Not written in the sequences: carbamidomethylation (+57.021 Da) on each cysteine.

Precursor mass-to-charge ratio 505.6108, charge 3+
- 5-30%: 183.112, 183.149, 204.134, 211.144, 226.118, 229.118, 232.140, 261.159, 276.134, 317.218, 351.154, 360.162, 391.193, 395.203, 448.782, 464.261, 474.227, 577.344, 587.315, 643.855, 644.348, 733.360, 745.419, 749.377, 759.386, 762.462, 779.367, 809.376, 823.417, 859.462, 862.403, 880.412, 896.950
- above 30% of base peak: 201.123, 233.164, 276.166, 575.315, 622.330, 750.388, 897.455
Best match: DLLADKNGLAIDTR
Probability: 0.99
Modifications: none | Molecular formula: C64H111N19O23 | Theoretical neutral mass: 1513.8100 Da | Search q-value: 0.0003 | Source protein: ATP-dependent 6-phosphofructokinase (CTHT_0014530, G0S1R4) | Order not shown by the fragments: D1-L2, A4-K6, G8-L9, A10-I11, T13-R14
Fragment assignments: 276.166: y2, 391.193: y3, 575.315: y5, 745.419: y7, 859.462: y8, 587.315: y11²⁺, 643.855: y12²⁺, 229.118: b2, 201.123: a2

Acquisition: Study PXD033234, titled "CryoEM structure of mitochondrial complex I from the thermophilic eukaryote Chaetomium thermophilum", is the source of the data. Species: Thermochaetoides thermophila. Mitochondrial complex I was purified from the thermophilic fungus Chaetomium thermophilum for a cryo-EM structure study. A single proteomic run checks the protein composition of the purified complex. Sample details: material: purified mitochondrial complex I. Enzymatic digestion was performed using trypsin. Instrument: Orbitrap Fusion Lumos, HCD.